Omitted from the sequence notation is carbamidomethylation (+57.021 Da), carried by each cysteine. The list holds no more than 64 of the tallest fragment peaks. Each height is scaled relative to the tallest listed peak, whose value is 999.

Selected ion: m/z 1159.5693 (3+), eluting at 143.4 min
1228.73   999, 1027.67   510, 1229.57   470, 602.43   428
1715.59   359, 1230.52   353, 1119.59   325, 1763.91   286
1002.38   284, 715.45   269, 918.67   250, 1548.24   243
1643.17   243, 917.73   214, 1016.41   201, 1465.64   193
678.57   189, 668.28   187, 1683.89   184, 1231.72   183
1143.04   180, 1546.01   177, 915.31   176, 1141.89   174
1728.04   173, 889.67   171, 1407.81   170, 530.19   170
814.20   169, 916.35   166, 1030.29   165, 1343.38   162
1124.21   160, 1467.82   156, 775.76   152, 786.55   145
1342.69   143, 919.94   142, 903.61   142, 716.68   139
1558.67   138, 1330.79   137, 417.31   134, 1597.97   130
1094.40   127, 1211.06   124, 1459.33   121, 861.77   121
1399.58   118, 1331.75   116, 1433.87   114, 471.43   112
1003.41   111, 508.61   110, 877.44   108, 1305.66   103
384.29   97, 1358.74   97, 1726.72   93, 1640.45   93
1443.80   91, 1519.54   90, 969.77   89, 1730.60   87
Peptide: AKLVYDQVSDWLENTGDWQPESEAIAEQVR [0.90]
Calculated monoisotopic mass: 3475.6532 Da
Precursor error: +9.5 ppm
Intensity explained: 31%
Bond coverage: 10 of 29
From protein: Exoribonuclease 2 (rnb, Q8X7D6)
Species: Escherichia coli
Neutral mass: 3475.686 Da
Residues the ladder does not order: A1-V8, S9-D10, E13-Q19, P20-E21, A26-R30
Interpreted peaks: 1228.73 -> y11 | 1229.57 -> y11 isotope | 602.43 -> y5 | 1119.59 -> b10 | 1002.38 -> y9 | 715.45 -> y6 | 917.73 -> b8 | 915.31 -> y8 | 1030.29 -> y18++ | 786.55 -> y7 | 1003.41 -> y9 isotope | 1305.66 -> b11 | 384.29 -> y3-H2O or a4

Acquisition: Sampled organism(s): Escherichia coli. Recorded for this sample: material: cells. Proteolytic enzyme: trypsin. Instrument: LTQ Orbitrap Elite (fragmentation by CID). Fragment m/z values are accurate only to about 0.5.